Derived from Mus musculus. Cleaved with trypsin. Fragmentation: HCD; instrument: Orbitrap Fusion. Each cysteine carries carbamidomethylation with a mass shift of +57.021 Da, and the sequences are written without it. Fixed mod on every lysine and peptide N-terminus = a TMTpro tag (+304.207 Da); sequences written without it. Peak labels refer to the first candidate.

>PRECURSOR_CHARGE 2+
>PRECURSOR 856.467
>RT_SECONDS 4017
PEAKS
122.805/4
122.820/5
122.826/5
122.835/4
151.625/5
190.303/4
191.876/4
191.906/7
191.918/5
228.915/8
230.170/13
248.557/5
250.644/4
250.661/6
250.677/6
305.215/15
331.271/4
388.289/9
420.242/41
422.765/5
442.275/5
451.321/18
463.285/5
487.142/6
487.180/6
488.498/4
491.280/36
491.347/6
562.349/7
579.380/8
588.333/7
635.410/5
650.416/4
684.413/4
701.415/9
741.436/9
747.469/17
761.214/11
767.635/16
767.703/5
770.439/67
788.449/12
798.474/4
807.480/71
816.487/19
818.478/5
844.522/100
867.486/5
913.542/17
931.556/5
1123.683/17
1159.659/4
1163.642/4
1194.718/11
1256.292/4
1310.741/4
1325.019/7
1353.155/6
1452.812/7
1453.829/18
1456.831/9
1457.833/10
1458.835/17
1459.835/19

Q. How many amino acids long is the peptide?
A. Peptide length = 10 residues.

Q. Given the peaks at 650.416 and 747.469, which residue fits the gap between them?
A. They sit 97.053 apart, and that matches proline (P) (residue mass 97.053).

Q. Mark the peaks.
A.
451.321,y1 +K
579.380,y2 +Q
650.416,y3 +A
747.469,y4 +P
844.522,y5 +P
422.765,y5²⁺
420.242,b1 +D
491.280,b2 +A
588.333,b3 +P
701.415,b4 +I
562.349,y2-NH3
913.542,y6-H3PO4
1123.683,y8-H3PO4
1194.718,y9-H3PO4
770.439,b5-H3PO4
867.486,b6-H3PO4
1163.642,b9-H3PO4
463.285,a2
807.480,prec-H3PO4²⁺
305.215,tag ion

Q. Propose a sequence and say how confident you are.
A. DAPIS(+79.97)PPAQK
Probability correct: 99%